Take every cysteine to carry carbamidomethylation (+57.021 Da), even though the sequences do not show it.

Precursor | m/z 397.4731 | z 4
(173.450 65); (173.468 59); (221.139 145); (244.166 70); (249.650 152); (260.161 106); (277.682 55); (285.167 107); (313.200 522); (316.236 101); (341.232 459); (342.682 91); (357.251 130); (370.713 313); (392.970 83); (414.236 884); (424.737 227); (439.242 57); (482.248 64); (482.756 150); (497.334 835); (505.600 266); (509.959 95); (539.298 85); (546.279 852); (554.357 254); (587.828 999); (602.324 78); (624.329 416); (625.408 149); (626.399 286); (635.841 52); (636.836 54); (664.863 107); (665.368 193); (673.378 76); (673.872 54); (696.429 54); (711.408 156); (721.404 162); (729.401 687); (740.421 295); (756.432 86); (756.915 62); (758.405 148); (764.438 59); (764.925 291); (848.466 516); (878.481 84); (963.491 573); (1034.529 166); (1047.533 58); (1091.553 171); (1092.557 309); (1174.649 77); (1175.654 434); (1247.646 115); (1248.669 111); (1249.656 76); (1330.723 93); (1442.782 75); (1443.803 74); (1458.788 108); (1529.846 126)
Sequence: ELGPLPSHDAGRLPK (prob. 99%)
Molecular formula: C70H115N21O21 | Error: +3.6 ppm | Backbone bonds with an ion: 11 of 14 | Source protein: Solute carrier family 41 member 3 (Slc41a3, Q921R8) | Neutral mass: 1585.863 Da
Fragment matches:
244.166	y2
260.161	c2
277.682	z5++
313.200	z6++
341.232	z3
357.251	y3
370.713	z7++
414.236	c4
424.737	c8++
439.242	z8++
482.248	c9++
482.756	z9++
497.334	z4
546.279	c11++
554.357	z5
587.828	z11++
624.329	c12++
626.399	z6+H
664.863	z13++
711.408	c7
721.404	z14++
729.401	c14++
740.421	z7
848.466	c8
878.481	z8+H
963.491	c9
1034.529	c10
1091.553	c11
1174.649	z11
1175.654	z11+H
1247.646	c12

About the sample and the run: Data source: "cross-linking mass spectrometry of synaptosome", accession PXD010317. This one is from Mus musculus. Sample details: run type: fraction series; strain: C57BL/6; material: cerebellum; extract: synaptosome fraction; treatment: DSSO cross-linking; fraction: SCX fraction 19. Protein cleavage by trypsin. How were the spectra acquired? On LTQ Orbitrap Elite, using ETD.